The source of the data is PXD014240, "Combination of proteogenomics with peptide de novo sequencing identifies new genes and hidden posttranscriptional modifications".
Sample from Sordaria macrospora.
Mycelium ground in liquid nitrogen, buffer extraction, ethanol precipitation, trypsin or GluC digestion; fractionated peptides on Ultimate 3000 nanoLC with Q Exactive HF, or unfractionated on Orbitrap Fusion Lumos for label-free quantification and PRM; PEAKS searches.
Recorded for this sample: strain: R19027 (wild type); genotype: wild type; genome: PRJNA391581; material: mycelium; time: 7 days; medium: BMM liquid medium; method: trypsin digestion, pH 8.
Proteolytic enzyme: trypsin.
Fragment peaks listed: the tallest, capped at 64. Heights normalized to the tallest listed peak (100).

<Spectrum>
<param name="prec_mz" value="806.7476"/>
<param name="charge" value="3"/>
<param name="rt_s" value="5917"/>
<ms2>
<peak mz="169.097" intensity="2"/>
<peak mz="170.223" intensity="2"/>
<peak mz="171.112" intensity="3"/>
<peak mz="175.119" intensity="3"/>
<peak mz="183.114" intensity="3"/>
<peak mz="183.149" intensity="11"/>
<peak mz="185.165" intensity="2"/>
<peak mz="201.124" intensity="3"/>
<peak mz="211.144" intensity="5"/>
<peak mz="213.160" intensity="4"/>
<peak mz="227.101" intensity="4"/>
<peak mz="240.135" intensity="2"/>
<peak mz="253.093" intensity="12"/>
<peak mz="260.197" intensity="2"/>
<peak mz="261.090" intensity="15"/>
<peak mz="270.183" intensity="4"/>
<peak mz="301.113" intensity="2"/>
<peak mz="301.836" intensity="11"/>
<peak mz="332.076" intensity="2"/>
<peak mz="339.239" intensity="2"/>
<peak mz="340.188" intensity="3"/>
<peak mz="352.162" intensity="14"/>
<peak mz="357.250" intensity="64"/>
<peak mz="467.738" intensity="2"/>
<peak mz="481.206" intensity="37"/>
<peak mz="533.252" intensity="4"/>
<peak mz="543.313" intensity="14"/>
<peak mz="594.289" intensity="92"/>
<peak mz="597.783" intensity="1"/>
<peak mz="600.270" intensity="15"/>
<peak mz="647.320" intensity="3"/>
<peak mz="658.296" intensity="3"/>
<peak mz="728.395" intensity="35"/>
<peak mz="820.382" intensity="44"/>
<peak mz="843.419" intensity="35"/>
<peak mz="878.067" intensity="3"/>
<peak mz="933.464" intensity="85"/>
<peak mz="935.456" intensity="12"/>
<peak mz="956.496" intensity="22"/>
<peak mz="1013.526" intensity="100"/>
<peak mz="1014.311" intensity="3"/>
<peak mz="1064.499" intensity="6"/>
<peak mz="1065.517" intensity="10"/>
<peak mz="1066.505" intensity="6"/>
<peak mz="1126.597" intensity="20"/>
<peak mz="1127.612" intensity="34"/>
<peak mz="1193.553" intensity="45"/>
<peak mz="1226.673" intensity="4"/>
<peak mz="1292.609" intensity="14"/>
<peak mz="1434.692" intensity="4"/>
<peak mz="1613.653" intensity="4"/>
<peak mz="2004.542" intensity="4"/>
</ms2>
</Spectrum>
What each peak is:
| m/z | ion |
|---|---|
| 1013.526 | y10+ |
| 594.289 | b5+ |
| 933.464 | b8+ |
| 357.250 | y3+ |
| 1193.553 | b10+ |
| 820.382 | b7+ |
| 481.206 | b4+ |
| 728.395 | y7+ |
| 843.419 | y8+ |
| 956.496 | y9+ |
| 1126.597 | y11+ |
| 600.270 | internal PELME |
| 261.090 | internal ME |
| 1292.609 | b11+ |
| 543.313 | y5+ |
| 352.162 | b3+ |
| 253.093 | b2+ |
| 183.149 | internal IP-CO |
| 1064.499 | b9+ |
| 211.144 | internal IP |
| 270.183 | internal VLG |
| 213.160 | internal VL |
| 227.101 | internal PE |
| 340.188 | internal EIP |
| 171.112 | internal LG |
| 185.165 | internal VL-CO |
| 260.197 | y2+ |
| 339.239 | y3-H2O+ |
| 301.113 | internal DGQ |
Rank 1: DHVEIPELMEVLGLDGQGEPIK (99%)
Modifications: none
Elemental formula: C106H172N26O36S
Theoretical neutral mass: 2417.2148 Da
Matched intensity: 85%
Bond coverage: 16 of 21
Taxon: Sordaria macrospora
Order not fixed by the main ion series: D1-H2, P6-E7, G16-Q17, G18-E19, I21-K22